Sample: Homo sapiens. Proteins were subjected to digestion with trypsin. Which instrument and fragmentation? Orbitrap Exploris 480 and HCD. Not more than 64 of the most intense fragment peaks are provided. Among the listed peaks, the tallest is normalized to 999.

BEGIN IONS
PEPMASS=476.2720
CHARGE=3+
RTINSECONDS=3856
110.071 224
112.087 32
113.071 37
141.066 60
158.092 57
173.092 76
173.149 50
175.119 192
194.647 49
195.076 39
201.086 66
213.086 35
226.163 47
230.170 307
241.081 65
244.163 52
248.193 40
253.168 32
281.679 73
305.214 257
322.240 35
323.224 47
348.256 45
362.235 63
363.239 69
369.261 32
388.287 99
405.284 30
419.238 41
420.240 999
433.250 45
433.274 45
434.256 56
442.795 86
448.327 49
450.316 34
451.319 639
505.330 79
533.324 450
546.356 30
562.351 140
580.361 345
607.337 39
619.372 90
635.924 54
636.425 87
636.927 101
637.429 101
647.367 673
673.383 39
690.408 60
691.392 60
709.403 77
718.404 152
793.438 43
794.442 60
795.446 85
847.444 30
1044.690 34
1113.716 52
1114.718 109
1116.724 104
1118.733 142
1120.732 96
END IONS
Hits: {"(+304.21)-DINAEEK(+304.21)": "50%", "(+304.21)-DLNAEEK(+304.21)": "50%"}
The sequence fits with Ile and with Leu.
Neutral mass: 1425.794 Da
Matched peaks for the first candidate:
173.092: internal AE-28
201.086: internal AE
226.163: y_1^2
281.679: y_2-18^2
305.214: tag ion
420.240: b_1
451.319: y_1
505.330: a_2
533.324: b_2
562.351: y_2-18
580.361: y_2
619.372: a_3
647.367: b_3
690.408: a_4
691.392: y_3-18
709.403: y_3
718.404: b_4
847.444: b_5